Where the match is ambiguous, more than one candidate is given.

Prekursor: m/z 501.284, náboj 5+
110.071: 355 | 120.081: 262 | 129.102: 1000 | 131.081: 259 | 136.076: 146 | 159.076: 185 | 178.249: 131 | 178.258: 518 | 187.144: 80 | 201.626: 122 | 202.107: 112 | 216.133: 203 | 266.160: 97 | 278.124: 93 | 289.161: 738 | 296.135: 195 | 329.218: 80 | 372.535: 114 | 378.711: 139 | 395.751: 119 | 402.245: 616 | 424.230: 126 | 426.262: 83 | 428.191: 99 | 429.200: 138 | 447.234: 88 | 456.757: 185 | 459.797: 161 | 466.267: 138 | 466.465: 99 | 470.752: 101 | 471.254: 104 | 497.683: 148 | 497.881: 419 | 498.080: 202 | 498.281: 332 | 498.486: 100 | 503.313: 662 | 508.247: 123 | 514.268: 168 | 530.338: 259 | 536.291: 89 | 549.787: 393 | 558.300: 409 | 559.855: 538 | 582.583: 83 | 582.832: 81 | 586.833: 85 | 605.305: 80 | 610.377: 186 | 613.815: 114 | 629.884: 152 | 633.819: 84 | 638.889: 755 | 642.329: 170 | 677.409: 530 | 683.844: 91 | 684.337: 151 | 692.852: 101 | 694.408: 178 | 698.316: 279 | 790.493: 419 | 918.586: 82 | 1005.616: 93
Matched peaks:
| m/z | ion |
|---|---|
| 289.161 | y3 |
| 402.245 | y4 |
| 201.626 | y4(2+) |
| 530.338 | y5 |
| 677.409 | y6 |
| 790.493 | y7 |
| 395.751 | y7(2+) |
| 918.586 | y8 |
| 459.797 | y8(2+) |
| 1005.616 | y9 |
| 503.313 | y9(2+) |
| 559.855 | y10(2+) |
| 610.377 | y11(2+) |
| 638.889 | y12(2+) |
| 426.262 | y12(3+) |
| 159.076 | b2 |
| 296.135 | b3 |
| 424.230 | b4 |
| 378.711 | b7(2+) |
| 456.757 | b9(2+) |
| 514.268 | b10(2+) |
| 549.787 | b11(2+) |
| 613.815 | b12(2+) |
| 642.329 | b13(2+) |
| 692.852 | b14(2+) |
| 629.884 | y12-H2O(2+) |
| 694.408 | y13-NH3(2+) |
| 278.124 | b3-H2O |
| 605.305 | b12-NH3(2+) |
| 633.819 | b13-NH3(2+) |
| 683.844 | b14-H2O(2+) |
| 684.337 | b14-NH3(2+) |
| 131.081 | a2 |
| 497.683 | parent-H2O(5+) |
| 497.881 | parent-NH3(5+) |
| 216.133 | int(SK) |
| 266.160 | int(HK) |
| 329.218 | int(LSK) |
| 110.071 | imm H |
| 120.081 | imm F |
| 498.080 | parent-NH3(5+) iso1 |
| 498.281 | parent-NH3(5+) iso2 |
| 498.486 | parent-NH3(5+) iso3 |
Peptide matches:
1) SAHKGFKGVDAQGTLSKIFKLGGR	99%
Monoisotopic mass: 2501.3867 Da
Source protein: Myelin basic protein (MBP, P02686)
Protein positions: 270-293
Taxon: Homo sapiens
Order taken from the database: S1-A2, G5-K7, G8-V9, G22-R24

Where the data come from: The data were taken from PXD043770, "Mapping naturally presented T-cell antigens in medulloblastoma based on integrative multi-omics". Biological source: Homo sapiens. The sample: material: brain tumor tissue; clinical group: medulloblastoma; extract: HLA class II immunoprecipitation (Tü39 and L243). The workflow contained no protease digestion step. Acquisition details: instrument Orbitrap Fusion Lumos, fragmentation HCD.